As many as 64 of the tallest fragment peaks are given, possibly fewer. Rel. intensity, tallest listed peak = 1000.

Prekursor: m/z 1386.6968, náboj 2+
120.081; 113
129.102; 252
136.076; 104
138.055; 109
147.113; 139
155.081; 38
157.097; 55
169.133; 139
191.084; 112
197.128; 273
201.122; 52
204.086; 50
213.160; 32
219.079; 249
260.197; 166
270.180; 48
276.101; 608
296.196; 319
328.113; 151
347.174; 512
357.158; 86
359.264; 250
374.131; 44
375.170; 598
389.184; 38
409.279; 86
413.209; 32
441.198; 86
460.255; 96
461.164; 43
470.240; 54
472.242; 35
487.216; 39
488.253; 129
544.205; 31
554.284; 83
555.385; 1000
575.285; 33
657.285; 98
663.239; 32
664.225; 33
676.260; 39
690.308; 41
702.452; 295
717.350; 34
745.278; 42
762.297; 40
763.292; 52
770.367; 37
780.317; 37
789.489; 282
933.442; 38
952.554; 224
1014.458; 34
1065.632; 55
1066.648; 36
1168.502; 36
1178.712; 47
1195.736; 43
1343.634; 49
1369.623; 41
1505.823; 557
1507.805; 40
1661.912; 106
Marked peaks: y1 147.113 | y2 260.197 | y3 359.264 | y5 555.385 | y6 702.452 | y7 789.489 | y8 952.554 | y9 1065.632 | y10 1178.712 | y13 1505.823 | y15 1661.912 | b2 219.079 | b3 276.101 | b4 375.170 | b5 488.253 | b6 575.285 | b7 690.308 | b12 1168.502 | y1-H2O 129.102 | b4-H2O 357.158 | b5-H2O 470.240 | a2 191.084 | a4 347.174 | a5 460.255 | internal-GV 157.097 | internal-VP-CO 169.133 | internal-VP 197.128 | internal-IS 201.122 | internal-VI 213.160 | internal-GVI 270.180 | internal-PVV 296.196 | internal-PDD 328.113 | internal-SDGN 374.131 | internal-PVVI 409.279 | internal-PDDL 441.198 | internal-PDDLL 554.284 | Imm-F 120.081 | Imm-Y 136.076
Possible sequences:
1. SMGVISDGNSYGVPDDLLYSFPVVIK (99%)
PTMs: none; Mass error: +2.3 ppm; Backbone bonds with an ion: 18 of 25; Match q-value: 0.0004; From protein: Malate dehydrogenase, cytoplasmic (MDH1, P40925); Position in protein: 268-293; Protein's organism: Homo sapiens; Termini: one end was not made by the enzyme; Residues the ladder does not order: S1-M2, G8-Y11, P14-D16, P22-V23

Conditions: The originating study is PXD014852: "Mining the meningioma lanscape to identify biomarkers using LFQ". Species of origin: Homo sapiens. Sample conditions: material: brain tumor tissue; clinical group: meningioma. Enzyme: trypsin. Instrument and fragmentation method: Q Exactive, HCD.